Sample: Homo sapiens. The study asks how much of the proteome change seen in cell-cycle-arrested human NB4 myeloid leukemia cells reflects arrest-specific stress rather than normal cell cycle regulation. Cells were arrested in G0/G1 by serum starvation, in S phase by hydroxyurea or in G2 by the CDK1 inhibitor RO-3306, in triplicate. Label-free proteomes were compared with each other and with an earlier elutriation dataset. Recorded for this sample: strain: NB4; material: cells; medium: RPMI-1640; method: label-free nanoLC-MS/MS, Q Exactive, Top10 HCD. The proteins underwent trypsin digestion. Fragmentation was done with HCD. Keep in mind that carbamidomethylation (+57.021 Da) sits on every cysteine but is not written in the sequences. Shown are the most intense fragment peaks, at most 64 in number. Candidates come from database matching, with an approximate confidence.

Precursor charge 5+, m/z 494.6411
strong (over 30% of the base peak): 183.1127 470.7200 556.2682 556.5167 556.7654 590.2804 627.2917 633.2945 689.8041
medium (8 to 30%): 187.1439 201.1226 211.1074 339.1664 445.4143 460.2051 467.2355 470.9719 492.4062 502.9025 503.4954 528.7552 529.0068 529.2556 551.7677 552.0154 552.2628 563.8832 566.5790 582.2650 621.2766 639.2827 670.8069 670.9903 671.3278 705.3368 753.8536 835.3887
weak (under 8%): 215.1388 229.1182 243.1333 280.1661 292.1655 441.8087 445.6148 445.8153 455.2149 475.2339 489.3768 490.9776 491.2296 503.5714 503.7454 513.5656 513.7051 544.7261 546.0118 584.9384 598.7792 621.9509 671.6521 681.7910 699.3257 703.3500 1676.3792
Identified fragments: y(10)^2 = 621.2766 | y(11)^2 +H = 689.8041 | y(11)^3 = 460.2051 | y(12)^2 +K = 753.8536 | y(12)^3 = 502.9025 | y(13)^2 +Y = 835.3887 | y(14)^3 +V = 590.2804 | y(15)^3 +E = 633.2945 | y(16)^3 +I = 670.9903 | b(2) +EV = 229.1182 | b(2)-18 = 211.1074 | b(3)-18 = 339.1664 | a(2) = 201.1226 | y(16)^3 iso1 = 671.3278
Top candidate: EVQTIEVYKHEECSRPHNGR picked at isotope +1 (90%)
Calculated mass: 2467.1663 Da | Explained intensity: 31% | Bond coverage: 8 of 19 | Protein match: THO complex subunit 6 (THOC6, Q86W42) | Organism: Homo sapiens | Stretches of unproven order: E1-V2, Q3-T4, E11-R20